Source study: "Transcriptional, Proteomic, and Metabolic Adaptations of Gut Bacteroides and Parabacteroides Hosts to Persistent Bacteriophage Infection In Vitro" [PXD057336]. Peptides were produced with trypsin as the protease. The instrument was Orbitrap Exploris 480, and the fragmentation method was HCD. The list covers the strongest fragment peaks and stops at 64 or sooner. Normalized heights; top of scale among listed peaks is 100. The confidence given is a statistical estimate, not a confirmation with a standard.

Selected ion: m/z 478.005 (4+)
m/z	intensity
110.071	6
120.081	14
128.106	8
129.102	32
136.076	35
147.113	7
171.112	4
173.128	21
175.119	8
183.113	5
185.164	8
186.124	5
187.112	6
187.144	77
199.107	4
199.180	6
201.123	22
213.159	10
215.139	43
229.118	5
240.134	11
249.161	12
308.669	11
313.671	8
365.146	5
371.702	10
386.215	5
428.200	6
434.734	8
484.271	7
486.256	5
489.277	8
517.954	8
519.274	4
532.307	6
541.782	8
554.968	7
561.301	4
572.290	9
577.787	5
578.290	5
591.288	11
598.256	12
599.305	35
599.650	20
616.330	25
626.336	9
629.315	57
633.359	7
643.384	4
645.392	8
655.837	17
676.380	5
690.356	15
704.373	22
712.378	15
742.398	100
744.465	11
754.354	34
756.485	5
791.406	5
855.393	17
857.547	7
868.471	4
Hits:
1. LDEKIIDDVLEHGKER | 0.99
PTMs: none; Molecular formula: C82H137N23O29; Theoretical neutral mass: 1907.9953 Da; Cleavages seen: 10 of 15; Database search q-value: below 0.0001; Observed mass: 1907.991 Da
Peaks accounted for:
ion	m/z
y1	175.119
y4	489.277
y5	626.336
y5++	313.671
y7	868.471
y7++	434.734
y8++	484.271
y9++	541.782
y11++	655.837
y12++	712.378
y13+++	517.954
b2	229.118
b4	486.256
a2	201.123
H immonium	110.071